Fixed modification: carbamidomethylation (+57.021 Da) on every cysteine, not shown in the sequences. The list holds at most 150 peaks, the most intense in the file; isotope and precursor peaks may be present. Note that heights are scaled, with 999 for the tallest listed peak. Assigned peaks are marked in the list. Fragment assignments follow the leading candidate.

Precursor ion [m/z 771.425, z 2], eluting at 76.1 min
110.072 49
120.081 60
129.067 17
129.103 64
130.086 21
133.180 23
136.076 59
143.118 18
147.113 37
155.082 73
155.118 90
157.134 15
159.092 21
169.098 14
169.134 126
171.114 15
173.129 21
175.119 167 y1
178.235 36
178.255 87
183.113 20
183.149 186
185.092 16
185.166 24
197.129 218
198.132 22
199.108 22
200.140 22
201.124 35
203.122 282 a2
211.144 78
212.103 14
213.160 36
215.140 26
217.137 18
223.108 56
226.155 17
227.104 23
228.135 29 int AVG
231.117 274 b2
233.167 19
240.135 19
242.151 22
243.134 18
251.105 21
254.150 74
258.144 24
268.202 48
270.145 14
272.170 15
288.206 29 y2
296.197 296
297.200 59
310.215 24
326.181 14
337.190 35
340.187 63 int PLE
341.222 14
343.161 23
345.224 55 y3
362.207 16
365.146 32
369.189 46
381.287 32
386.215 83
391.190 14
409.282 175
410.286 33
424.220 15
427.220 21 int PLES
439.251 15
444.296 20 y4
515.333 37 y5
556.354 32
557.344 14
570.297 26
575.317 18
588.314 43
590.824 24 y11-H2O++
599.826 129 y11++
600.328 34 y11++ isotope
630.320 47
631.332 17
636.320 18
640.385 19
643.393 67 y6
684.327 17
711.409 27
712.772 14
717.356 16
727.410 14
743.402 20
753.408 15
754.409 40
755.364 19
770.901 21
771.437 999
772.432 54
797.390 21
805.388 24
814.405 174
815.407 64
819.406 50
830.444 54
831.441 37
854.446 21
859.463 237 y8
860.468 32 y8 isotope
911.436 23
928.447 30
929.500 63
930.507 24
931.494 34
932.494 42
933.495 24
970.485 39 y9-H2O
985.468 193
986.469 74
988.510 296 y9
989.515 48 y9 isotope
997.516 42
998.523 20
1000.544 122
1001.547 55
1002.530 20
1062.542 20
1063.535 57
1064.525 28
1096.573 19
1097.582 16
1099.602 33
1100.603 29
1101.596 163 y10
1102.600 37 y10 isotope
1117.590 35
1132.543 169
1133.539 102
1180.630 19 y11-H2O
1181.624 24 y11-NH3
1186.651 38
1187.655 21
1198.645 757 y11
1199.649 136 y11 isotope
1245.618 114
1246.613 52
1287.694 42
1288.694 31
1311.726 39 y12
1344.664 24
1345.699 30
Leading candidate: VMIPLESEQAVGLR - near certain
Modifications: none
Elemental formula: C67H116N18O21S
Explained intensity: 32%
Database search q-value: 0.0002
Neutral mass: 1540.835 Da
Residues whose order the peaks leave open: V1-M2, S7-E8

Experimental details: Sample origin: Moorella thermoacetica ATCC 39073. Enzymatic digestion was performed using trypsin. Spectra were acquired by HCD fragmentation; the instrument was Orbitrap Fusion Lumos.